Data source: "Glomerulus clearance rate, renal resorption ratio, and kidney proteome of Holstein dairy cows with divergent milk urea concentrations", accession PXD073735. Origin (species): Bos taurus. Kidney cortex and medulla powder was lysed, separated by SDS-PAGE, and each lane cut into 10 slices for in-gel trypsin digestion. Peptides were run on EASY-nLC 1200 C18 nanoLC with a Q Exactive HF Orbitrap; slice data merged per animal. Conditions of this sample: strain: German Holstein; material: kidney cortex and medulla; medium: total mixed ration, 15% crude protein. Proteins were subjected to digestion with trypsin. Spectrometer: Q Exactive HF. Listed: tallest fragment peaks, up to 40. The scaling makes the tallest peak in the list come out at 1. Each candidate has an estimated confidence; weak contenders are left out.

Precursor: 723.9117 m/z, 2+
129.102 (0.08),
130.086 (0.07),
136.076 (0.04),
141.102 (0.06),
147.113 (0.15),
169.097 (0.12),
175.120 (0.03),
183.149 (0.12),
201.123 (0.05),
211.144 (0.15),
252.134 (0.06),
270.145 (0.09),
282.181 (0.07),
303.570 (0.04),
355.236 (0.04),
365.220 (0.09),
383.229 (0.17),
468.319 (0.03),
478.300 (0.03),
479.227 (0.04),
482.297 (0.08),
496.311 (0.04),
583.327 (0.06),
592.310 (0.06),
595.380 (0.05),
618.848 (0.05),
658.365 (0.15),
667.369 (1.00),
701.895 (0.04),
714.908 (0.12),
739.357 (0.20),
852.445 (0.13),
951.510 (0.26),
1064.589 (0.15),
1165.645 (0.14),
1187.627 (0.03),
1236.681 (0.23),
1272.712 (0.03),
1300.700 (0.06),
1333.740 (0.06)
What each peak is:
ion	m/z
y1+	147.11
y7+	739.36
y8+	852.45
y9+	951.51
y10+	1064.59
y11+	1165.65
y11++	583.33
y12+	1236.68
y12++	618.85
y13+	1333.74
y13++	667.37
b2+	211.14
b3+	282.18
b4+	383.23
b5+	496.31
b6+	595.38
b13+	1300.70
y1-H2O+	129.10
y1-NH3+	130.09
y13-H2O++	658.37
b4-H2O+	365.22
b5-H2O+	478.30
a2+	183.15
a4+	355.24
a5+	468.32
a13+	1272.71
precursor-H2O++	714.91
internal PA-CO	141.10
internal PA	169.10
internal PAT-H2O	252.13
internal PAT	270.15
internal PATIV	482.30
Plausible peptides:
#1 IPATIVLPEGTSVK + a sodium ion in place of a proton (+21.982 Da) (site open) (confidence 0.90)
Observed mass: 1445.809 Da